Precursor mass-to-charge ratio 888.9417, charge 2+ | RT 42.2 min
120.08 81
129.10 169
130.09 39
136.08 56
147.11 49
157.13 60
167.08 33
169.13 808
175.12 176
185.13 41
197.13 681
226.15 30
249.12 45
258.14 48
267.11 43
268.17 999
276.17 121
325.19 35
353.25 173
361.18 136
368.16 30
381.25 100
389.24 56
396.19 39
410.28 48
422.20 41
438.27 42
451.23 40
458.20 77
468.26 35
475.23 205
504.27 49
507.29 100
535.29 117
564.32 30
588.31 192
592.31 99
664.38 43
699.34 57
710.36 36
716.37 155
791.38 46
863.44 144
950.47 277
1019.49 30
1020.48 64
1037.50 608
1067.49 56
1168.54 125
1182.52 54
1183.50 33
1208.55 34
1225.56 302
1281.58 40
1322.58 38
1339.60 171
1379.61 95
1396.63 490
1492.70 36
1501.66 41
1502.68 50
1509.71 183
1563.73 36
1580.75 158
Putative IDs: {"PVALGNGMSSFQLNGER": "99%"}
Bonds covered: 14 of 16 | From protein: Mitogen-activated protein kinase kinase kinase kinase 3 (MAP4K3, Q8IVH8) | Measured neutral mass: 1775.869 Da | Stretches of unproven order: P1-V2, G15-E16
Annotated peaks:
m/z 120.08: Imm-F
m/z 157.13: internal-AL-CO
m/z 169.13: a2
m/z 175.12: y1
m/z 185.13: internal-AL
m/z 197.13: b2
m/z 268.17: b3
m/z 353.25: a4
m/z 361.18: y3
m/z 381.25: b4
m/z 410.28: a5
m/z 438.27: b5
m/z 458.20: y4-NH3
m/z 475.23: y4
m/z 535.29: b6-NH3
m/z 588.31: y5
m/z 592.31: b7-NH3
m/z 699.34: y6-NH3
m/z 716.37: y6
m/z 863.44: y7
m/z 950.47: y8
m/z 1019.49: y9-H2O
m/z 1020.48: y9-NH3
m/z 1037.50: y9
m/z 1168.54: y10
m/z 1225.56: y11
m/z 1322.58: y12-NH3
m/z 1339.60: y12
m/z 1379.61: y13-NH3
m/z 1396.63: y13
m/z 1492.70: y14-NH3
m/z 1509.71: y14
m/z 1563.73: y15-NH3
m/z 1580.75: y15

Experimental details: Sample from Homo sapiens. Proteins were cut into peptides with trypsin. Ions fragmented via HCD.